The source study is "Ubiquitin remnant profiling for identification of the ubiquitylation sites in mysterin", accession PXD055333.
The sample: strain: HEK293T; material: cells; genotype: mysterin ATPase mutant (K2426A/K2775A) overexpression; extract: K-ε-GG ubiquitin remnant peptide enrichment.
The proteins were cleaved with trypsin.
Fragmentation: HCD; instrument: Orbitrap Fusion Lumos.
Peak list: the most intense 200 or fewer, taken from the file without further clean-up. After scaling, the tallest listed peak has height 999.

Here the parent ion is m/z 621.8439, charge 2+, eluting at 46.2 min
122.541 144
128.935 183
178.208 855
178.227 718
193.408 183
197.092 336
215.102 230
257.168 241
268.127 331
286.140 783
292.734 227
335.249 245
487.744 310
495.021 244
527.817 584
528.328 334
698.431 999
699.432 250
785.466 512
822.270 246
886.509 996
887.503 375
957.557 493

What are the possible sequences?
[Acetyl]-ATAATSPALK[GG]R, confident

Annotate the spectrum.
197.09	b2-18
215.10	b2
268.13	b3-18
286.14	b3
698.43	y5
699.43	y5 iso1
785.47	y6
886.51	y7
957.56	y8

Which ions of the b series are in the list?
b2 and b3.

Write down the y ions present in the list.
y5, y6, y7 and y8.

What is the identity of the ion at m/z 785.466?
You are looking at y6 at m/z 785.466, which corresponds to the last 6 residues (SPALKR), charge 1+.

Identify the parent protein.
Conserved oligomeric Golgi complex subunit 1 (COG1, Q8WTW3), residues 2 to 12.